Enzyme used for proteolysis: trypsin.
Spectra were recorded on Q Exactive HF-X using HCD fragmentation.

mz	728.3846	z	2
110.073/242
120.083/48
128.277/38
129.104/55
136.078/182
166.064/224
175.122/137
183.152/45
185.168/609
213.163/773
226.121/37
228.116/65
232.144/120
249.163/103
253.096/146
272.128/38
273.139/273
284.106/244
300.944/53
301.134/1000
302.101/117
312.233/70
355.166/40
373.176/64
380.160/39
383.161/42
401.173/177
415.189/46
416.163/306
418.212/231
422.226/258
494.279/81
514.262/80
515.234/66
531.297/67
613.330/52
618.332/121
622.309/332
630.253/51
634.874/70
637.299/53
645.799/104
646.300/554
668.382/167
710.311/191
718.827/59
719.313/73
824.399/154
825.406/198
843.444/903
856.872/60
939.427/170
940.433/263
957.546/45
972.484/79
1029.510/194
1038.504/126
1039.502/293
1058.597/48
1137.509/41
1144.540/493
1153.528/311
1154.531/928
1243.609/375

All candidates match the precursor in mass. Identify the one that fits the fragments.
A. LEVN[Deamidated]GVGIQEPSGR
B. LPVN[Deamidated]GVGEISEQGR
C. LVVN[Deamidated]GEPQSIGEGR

Candidate C.

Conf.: 99%
Ion assignments:
175.122 y1
232.144 y2
418.212 y4
531.297 y5
618.332 y6
843.444 y8
422.226 y8²⁺
972.484 y9
1029.510 y10
1144.540 y11
1243.609 y12
622.309 y12²⁺
213.163 b2
312.233 b3
613.330 b6
185.168 a2
226.121 internal PQ
272.128 internal VN[Deamidated]G
302.101 internal N[Deamidated]GE
355.166 internal EPQ
401.173 internal VN[Deamidated]GE